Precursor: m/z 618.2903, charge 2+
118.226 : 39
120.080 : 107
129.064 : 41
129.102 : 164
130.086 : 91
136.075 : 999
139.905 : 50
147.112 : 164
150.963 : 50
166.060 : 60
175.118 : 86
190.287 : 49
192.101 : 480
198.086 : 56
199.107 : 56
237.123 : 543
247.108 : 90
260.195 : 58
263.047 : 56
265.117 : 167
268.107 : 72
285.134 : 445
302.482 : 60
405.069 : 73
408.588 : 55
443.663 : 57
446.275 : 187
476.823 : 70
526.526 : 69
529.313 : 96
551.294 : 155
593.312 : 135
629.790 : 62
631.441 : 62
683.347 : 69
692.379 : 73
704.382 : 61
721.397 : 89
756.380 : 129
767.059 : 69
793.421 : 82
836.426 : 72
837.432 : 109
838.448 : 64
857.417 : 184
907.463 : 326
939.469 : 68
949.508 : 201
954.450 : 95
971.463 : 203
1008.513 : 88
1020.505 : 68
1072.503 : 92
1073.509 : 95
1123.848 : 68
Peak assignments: 147.112 y1 +K; 260.195 y2 +L; 446.275 y3 +W; 593.312 y4 +M(+15.99); 756.380 y5 +Y; 857.417 y6 +T; 971.463 y7 +N; 1072.503 y8 +T; 265.117 b2 +YT; 129.102 y1-H2O; 130.086 y1-NH3; 529.313 y4-CH4SO; 692.379 y5-CH4SO; 793.421 y6-CH4SO; 907.463 y7-CH4SO; 954.450 y7-NH3; 1008.513 y8-CH4SO; 247.108 b2-H2O; 237.123 a2; 136.075 Imm-Y; 1073.509 y8 13C
ID: YTNTYM(+15.99)WLK
ID confidence: 99%
Could also be: nothing close
Modified residues: oxidation on M6
Elemental formula: C58H82N12O16S
Calculated mass: 1234.5692 Da
Precursor error: -2.6 ppm
Backbone bonds with an ion: 8 of 8
Protein match: RemB (remB, A5FJC9)
Position in protein: 399-407
Organism: Flavobacterium johnsoniae

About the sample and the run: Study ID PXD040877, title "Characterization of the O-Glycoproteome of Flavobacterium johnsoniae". Source organism: Flavobacterium johnsoniae UW101. Sample conditions: strain: UW101; extract: SDS-PAGE gel bands, trypsin digest. The protein sample was treated with trypsin for digestion. Acquisition was done on Orbitrap Fusion Lumos.